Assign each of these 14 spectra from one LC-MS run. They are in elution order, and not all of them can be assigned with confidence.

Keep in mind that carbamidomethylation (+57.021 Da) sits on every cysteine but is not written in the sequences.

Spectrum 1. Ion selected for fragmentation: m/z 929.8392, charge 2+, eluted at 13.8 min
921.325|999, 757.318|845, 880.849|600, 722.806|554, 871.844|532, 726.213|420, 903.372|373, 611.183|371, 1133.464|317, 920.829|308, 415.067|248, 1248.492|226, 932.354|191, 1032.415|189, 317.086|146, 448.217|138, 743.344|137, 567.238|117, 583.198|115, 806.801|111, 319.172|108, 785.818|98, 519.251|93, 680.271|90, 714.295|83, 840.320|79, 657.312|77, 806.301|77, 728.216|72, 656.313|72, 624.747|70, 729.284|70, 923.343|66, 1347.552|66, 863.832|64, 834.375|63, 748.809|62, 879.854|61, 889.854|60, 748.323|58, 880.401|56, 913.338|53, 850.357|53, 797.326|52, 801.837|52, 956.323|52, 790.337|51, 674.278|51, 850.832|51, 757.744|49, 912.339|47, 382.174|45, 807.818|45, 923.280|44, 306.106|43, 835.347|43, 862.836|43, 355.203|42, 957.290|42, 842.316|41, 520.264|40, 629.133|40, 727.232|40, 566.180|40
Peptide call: CSS(+79.97)PVDTECSHAEGSR
Posterior probability: 98%
Peak labels:
b3-H3PO4 317.086
y3 319.172
b3 415.067
y4 448.217
y5 519.251
y10++ 567.238
b5 611.183
y11++ 624.747
y6 656.313
y12++ 674.278
y13-NH3++ 714.295
y13++ 722.806
b6 726.213
b7-H3PO4 729.284
y7 743.344
y14-H3PO4++ 757.318
y14++ 806.301
y14++ isotope 806.801
p-H3PO4++ 880.849
y8 903.372
p-H2O++ 920.829
p-NH3++ 921.325
y9 1032.415
y10 1133.464
y11 1248.492
y12 1347.552

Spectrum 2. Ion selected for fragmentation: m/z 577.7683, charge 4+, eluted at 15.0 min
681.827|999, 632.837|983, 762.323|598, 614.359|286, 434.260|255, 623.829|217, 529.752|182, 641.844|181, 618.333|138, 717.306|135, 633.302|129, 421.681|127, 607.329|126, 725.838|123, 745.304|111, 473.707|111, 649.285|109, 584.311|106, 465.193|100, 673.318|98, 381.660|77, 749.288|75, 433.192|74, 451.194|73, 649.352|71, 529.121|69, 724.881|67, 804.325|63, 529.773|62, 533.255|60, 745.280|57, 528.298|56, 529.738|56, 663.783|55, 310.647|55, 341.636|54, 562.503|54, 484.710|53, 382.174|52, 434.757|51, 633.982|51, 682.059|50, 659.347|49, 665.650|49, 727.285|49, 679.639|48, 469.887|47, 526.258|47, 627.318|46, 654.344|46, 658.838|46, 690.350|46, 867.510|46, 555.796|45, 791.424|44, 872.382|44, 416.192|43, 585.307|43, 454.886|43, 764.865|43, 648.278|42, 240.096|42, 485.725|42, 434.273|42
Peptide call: GTHHSQNPSPGSSS(+79.97)PRPSVVGR
Posterior probability: 70%
Runners-up: GTHHSQNPSPGSS(+79.97)SPRPSVVGR (confidence 10%); GTHHSQNPSPGS(+79.97)SSPRPSVVGR (confidence 5%)
The peaks do not settle the modification site.
Peak labels (first sequence):
b8-NH3++ 421.681
b4 433.192
y8++ 434.260
y13+++ 454.886
b9-NH3++ 465.193
b9++ 473.707
y11-H3PO4++ 555.796
y12-H3PO4++ 584.311
y6 614.359
y13-H3PO4++ 632.837
y12++ 633.302
b6 648.278
y13-NH3++ 673.318
y13++ 681.827
y15-H3PO4++ 724.881
b7-NH3 745.304
b7 762.323
y15-H2O++ 764.865
y8 867.510

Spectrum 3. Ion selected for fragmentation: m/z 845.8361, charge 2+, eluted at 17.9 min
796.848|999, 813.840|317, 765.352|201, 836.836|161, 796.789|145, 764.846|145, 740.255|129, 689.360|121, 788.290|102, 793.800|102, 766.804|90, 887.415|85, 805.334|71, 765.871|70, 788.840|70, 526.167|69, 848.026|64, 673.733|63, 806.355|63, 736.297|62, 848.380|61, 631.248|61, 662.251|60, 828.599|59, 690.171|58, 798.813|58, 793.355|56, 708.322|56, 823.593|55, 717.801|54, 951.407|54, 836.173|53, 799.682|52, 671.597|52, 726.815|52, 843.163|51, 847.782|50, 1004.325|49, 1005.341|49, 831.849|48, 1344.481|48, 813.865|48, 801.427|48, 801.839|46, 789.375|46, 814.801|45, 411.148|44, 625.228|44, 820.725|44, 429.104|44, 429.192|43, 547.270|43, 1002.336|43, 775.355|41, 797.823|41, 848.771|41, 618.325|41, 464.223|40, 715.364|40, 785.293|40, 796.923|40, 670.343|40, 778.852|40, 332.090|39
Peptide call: SRS(+79.97)DVDM(+15.99)DAAAEATR
Posterior probability: 65%
Runners-up: S(+79.97)RSDVDM(+15.99)DAAAEATR (confidence 25%)
The peaks do not settle the modification site.
Peak labels (first sequence):
b4 526.167
y6 618.325
b5 625.228
y7 689.360
b6 740.255
y14-NH3++ 793.800
p-H3PO4++ 796.848
p-CH4SO++ 813.840
p-H2O++ 836.836
y9 951.407
b8 1002.336
b12 1344.481

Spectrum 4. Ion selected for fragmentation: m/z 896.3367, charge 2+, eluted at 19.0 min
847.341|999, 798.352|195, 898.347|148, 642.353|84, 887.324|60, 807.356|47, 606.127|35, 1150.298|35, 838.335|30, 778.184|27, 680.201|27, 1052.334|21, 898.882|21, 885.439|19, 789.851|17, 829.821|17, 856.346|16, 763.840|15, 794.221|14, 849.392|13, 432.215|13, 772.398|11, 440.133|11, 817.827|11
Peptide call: S(+79.97)RDS(+79.97)GDENEPIQER
Posterior probability: 90%
Peak labels:
y3 432.215
b4 606.127
y5 642.353
b6-H3PO4 680.201
y13-H3PO4++ 763.840
b6 778.184
p-H3PO4++ 847.341
y7 885.439
p-H2O++ 887.324
b9-H3PO4 1052.334
b9 1150.298

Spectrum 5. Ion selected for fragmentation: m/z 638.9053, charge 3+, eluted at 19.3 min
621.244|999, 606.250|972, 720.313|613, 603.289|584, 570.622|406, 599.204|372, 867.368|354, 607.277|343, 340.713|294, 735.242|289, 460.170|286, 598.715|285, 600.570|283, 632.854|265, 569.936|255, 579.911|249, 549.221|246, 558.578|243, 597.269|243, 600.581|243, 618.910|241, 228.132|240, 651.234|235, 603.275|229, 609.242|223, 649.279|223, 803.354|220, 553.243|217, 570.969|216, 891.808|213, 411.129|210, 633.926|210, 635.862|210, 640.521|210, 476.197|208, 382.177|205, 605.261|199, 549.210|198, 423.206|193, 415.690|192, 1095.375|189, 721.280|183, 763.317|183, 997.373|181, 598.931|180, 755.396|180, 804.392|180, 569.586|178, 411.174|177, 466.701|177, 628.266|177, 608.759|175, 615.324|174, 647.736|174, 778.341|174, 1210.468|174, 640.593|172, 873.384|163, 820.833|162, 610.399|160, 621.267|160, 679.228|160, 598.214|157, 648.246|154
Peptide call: HREDS(+79.97)DVEM(+15.99)VEDDSR
Posterior probability: 90%
Peak labels:
b7-H3PO4++ 411.174
b3 423.206
b7++ 460.170
b9-H3PO4++ 549.221
b9++ 598.214
p-H3PO4+++ 606.250
y5 621.244
b10++ 647.736
y6 720.313
y7-CH4SO 803.354
y7 867.368
y10 1210.468

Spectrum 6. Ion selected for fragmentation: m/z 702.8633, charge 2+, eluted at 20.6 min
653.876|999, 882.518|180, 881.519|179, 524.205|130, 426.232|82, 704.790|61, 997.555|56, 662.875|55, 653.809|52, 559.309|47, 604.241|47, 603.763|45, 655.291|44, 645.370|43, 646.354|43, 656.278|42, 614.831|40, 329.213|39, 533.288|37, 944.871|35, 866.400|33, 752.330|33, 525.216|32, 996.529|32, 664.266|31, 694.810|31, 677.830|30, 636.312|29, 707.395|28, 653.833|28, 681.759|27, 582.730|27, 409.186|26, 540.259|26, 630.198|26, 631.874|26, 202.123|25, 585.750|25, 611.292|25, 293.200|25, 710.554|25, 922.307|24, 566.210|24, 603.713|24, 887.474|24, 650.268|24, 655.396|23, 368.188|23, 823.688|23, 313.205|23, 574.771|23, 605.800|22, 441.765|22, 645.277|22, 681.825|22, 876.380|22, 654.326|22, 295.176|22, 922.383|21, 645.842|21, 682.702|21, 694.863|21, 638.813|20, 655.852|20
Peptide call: KLS(+79.97)DPPKAEAIR
Posterior probability: 90%
Peak labels:
b3 409.186
b4-H3PO4 426.232
b4 524.205
y10-H3PO4++ 533.288
y5 559.309
b5-NH3 604.241
y11++ 638.813
p-H3PO4++ 653.876
y8 881.519
y8 isotope 882.518
y9 996.529

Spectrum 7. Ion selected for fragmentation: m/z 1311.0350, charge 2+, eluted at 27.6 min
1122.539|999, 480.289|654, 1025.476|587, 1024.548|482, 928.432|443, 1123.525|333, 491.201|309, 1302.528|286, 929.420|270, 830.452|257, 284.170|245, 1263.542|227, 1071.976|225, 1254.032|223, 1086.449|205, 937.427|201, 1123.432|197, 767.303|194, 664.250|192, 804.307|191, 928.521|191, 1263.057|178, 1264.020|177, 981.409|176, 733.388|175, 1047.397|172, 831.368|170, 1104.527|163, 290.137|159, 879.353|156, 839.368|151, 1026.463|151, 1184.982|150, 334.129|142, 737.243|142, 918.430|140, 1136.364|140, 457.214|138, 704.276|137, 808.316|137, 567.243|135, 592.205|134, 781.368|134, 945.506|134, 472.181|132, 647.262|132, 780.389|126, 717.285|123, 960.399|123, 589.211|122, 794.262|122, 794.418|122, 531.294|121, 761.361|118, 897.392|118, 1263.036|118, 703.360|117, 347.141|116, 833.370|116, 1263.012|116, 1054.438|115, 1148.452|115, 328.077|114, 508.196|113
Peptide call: EAYSGCSGPVDSECPPPPSS(+79.97)PVHK
Posterior probability: 85%
Peak labels:
y2 284.170
y4 480.289
b5 508.196
y6-NH3 717.285
y7-H3PO4 733.388
b7-H2O 737.243
b8-H2O 794.262
y8-H3PO4 830.452
y7 831.368
y8 928.432
y10-H3PO4 1024.548
y9 1025.476
y10-H2O 1104.527
y10 1122.539
b11 1123.432
p-NH3++ 1302.528

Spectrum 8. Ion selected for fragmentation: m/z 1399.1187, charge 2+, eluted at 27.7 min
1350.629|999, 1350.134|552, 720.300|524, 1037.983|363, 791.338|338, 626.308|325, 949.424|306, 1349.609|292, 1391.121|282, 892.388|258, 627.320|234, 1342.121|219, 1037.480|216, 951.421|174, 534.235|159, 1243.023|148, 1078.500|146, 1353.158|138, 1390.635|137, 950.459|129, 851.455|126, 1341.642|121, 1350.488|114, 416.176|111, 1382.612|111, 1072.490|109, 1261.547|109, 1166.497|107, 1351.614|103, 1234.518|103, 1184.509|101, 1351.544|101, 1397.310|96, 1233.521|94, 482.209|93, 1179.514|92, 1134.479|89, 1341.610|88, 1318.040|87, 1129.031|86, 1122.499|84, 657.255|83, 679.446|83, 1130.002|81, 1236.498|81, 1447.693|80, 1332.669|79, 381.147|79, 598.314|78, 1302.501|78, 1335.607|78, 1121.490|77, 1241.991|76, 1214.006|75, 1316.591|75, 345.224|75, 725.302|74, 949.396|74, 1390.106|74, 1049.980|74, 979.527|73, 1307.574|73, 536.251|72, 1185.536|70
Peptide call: LTVENS(+79.97)PKQEAGISEGQGTAGEEEEK
Posterior probability: 75%
Runners-up: LT(+79.97)VENSPKQEAGISEGQGTAGEEEEK (confidence 10%)
The peaks do not settle the modification site.
Peak labels (first sequence):
y4 534.235
b6-H3PO4 626.308
y6 720.300
y7 791.338
b8-H3PO4 851.455
y8 892.388
b8 949.424
b9-H3PO4 979.527
y20++ 1037.480
y20++ isotope 1037.983
y22-H3PO4++ 1129.031
y11 1134.479
y23-H2O++ 1233.521
b24++ 1261.547
b12-H2O 1316.591
p-H3PO4++ 1350.134
p-H3PO4++ isotope 1350.629
p-H2O++ 1390.106
p-NH3++ 1390.635
b13 1447.693

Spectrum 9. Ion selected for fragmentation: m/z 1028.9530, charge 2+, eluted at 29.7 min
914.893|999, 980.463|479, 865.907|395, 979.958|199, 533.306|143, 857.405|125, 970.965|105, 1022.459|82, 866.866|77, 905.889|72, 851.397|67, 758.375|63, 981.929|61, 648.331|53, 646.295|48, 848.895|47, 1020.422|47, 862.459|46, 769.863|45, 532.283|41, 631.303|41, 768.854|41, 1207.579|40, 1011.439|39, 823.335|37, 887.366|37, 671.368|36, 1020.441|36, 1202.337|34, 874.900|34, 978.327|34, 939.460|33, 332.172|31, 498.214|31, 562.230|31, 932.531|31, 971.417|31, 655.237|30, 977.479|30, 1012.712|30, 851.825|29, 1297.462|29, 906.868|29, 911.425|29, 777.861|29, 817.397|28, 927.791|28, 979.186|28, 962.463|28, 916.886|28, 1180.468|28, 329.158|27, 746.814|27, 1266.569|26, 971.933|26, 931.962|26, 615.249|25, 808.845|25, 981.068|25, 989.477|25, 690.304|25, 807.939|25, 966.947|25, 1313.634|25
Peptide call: VEPPHSS(+79.97)HEDLTDGLSTR
Posterior probability: 45%
Runners-up: VEPPHS(+79.97)SHEDLTDGLSTR (confidence 40%)
The peaks do not settle the modification site.
Peak labels (first sequence):
PPH internal 332.172
y5 533.306
y6-NH3 631.303
y6 648.331
y14-H3PO4++ 768.854
y14-H2O++ 808.845
y15-H3PO4++ 817.397
y8 862.459
y16-H3PO4++ 865.907
y16-H2O++ 905.889
y16++ 914.893
y9 977.479
p-H3PO4++ 979.958
p-NH3++ 1020.441

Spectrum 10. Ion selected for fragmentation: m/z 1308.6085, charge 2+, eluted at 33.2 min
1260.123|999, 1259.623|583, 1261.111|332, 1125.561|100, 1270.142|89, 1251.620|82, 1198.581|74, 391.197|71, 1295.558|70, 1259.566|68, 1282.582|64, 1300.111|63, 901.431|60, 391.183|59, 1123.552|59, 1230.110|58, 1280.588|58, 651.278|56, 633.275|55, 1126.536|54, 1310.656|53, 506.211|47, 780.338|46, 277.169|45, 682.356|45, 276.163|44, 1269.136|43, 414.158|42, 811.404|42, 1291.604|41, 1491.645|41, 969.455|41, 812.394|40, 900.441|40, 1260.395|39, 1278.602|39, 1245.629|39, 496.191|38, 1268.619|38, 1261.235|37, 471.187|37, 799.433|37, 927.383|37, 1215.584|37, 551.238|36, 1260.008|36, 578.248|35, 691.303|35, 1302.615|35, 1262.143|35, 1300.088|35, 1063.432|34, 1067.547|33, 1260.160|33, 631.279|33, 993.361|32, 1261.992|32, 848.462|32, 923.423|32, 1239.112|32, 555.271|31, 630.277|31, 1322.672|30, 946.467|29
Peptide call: RVS(+79.97)EVEEEKEPVPQPLPSDDTR
Posterior probability: 90%
Peak labels:
y2 276.163
y3 391.197
y4 506.211
b5-H2O 633.275
b5 651.278
b6-H3PO4 682.356
b6 780.338
b7-H3PO4 811.404
y8 900.441
y10 1125.561
p-H3PO4++ 1259.623
p-H3PO4++ isotope 1260.123
b10 1295.558
p-NH3++ 1300.111
b12 1491.645

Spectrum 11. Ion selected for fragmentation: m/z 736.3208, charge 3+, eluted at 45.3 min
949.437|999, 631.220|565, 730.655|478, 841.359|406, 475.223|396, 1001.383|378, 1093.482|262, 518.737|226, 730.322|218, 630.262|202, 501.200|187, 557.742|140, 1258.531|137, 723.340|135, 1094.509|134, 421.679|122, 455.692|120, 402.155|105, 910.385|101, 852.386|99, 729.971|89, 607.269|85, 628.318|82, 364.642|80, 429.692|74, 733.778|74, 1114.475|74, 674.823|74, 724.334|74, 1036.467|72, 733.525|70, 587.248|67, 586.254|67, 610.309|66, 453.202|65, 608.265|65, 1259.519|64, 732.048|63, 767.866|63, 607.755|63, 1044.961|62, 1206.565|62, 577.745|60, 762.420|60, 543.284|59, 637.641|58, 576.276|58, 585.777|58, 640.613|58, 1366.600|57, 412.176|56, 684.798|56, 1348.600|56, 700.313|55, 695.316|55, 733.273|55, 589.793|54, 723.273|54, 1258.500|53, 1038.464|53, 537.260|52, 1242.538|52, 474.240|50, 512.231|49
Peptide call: HGS(+79.97)PTAPICLGSPEFTDQGR
Posterior probability: 80%
Runners-up: HGSPT(+79.97)APICLGSPEFTDQGR (confidence 15%)
The peaks do not settle the modification site.
Peak labels (first sequence):
b7++ 364.642
b8-H2O++ 412.176
y4 475.223
b9++ 501.200
y9++ 518.737
b11-H3PO4++ 537.260
b10++ 557.742
y5 576.276
b11++ 586.254
b6 631.220
y6 723.340
p-H2O+++ 730.322
p-NH3+++ 730.655
b8 841.359
y7 852.386
y8 949.437
b9 1001.383
y9 1036.467
y10 1093.482
b10 1114.475
y11 1206.565
b12 1258.531
y12-H2O 1348.600
y12 1366.600

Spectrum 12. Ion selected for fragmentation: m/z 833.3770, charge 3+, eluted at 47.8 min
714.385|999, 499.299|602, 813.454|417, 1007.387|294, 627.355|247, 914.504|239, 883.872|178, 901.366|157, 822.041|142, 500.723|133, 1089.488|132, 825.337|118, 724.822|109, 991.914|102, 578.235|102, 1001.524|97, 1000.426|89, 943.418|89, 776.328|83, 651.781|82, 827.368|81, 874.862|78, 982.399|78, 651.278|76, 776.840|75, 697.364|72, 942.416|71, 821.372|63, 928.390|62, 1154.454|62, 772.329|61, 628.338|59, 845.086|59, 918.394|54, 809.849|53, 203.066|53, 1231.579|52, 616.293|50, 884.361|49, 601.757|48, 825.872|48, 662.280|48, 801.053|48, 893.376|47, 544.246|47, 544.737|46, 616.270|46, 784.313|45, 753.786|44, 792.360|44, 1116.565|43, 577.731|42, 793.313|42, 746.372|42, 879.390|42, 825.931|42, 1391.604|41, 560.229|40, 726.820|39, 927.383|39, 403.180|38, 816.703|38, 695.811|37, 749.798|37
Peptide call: KY(+79.97)SSCSTIFLDDSTVSQPNLR
Posterior probability: 65%
Runners-up: KYSSCS(+79.97)TIFLDDSTVSQPNLR (confidence 10%); KYSS(+79.97)CSTIFLDDSTVSQPNLR (confidence 10%); KYS(+79.97)SCSTIFLDDSTVSQPNLR (confidence 5%)
The peaks do not settle the modification site.
Peak labels (first sequence):
DS internal 203.066
DSTV internal 403.180
y4 499.299
b9++ 577.731
y11++ 616.293
y5 627.355
y6-NH3 697.364
y6 714.385
y13++ 746.372
b13-NH3++ 784.313
y7 813.454
p-H2O+++ 827.368
b15-H2O++ 883.872
b15-NH3++ 884.361
y8 914.504
b16-H2O++ 927.383
b17-NH3++ 991.914
b17++ 1000.426
y9 1001.524
b8 1007.387
y10 1116.565
b9 1154.454
y11 1231.579

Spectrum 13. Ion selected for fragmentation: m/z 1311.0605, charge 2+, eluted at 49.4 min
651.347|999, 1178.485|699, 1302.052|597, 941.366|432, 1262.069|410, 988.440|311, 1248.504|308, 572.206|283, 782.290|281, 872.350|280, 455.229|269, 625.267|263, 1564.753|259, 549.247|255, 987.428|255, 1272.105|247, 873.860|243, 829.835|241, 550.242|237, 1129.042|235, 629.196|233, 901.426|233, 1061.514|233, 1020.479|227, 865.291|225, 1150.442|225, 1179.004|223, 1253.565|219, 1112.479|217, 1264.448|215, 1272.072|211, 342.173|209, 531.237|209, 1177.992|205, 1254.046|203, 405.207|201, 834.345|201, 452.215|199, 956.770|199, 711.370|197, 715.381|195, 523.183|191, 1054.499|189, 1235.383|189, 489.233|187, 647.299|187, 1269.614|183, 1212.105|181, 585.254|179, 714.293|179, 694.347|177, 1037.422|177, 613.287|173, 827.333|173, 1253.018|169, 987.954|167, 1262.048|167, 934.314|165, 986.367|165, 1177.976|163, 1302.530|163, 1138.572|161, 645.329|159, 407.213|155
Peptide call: EHPGQPEDS(+79.97)PEAEASTLDVFTER
Posterior probability: 90%
Peak labels:
y3 405.207
b5-H2O 531.237
b5 549.247
PEAEAS internal 585.254
y5 651.347
b8-H2O 872.350
y18-H3PO4++ 987.954
y10 1138.572
y21++ 1177.992
p-H3PO4++ 1262.069
p-H2O++ 1302.052
p-NH3++ 1302.530
y14 1564.753

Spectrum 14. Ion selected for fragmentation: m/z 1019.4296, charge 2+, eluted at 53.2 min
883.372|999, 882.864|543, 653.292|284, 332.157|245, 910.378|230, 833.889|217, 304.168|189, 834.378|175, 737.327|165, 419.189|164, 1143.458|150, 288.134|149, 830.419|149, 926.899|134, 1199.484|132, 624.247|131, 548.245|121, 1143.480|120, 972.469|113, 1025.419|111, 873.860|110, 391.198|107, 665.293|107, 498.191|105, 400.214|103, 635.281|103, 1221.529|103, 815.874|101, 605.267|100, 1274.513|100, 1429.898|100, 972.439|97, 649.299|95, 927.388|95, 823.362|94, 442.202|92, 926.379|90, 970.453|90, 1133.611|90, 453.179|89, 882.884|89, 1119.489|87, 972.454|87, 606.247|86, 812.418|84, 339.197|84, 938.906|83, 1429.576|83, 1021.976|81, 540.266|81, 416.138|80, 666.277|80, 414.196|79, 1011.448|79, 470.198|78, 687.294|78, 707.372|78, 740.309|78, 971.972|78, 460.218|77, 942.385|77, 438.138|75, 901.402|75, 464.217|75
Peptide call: WSPAYSFSSDSPLDSS(+79.97)PK
Posterior probability: 65%
Runners-up: WSPAYSFSSDSPLDS(+79.97)SPK (confidence 30%)
The peaks do not settle the modification site.
Peak labels (first sequence):
PAY internal 332.157
y4-H3PO4 400.214
SPAY internal 419.189
b4 442.202
y9-H3PO4++ 464.217
y4 498.191
b5 605.267
PAYSFS internal 653.292
y8-H3PO4 812.418
y7 823.362
y16-H3PO4++ 833.889
y16-H2O++ 873.860
y16++ 882.864
y16++ isotope 883.372
y8 910.378
y17++ 926.379
p-H3PO4++ 970.453
y9 1025.419
y11 1199.484

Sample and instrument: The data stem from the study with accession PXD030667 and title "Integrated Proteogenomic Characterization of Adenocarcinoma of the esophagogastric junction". Source species: Homo sapiens. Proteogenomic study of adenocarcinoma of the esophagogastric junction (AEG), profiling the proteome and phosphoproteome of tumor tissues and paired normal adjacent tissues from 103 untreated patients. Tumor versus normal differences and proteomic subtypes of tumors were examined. Protein digestion was performed with trypsin. What were the spectra measured on? autoflex.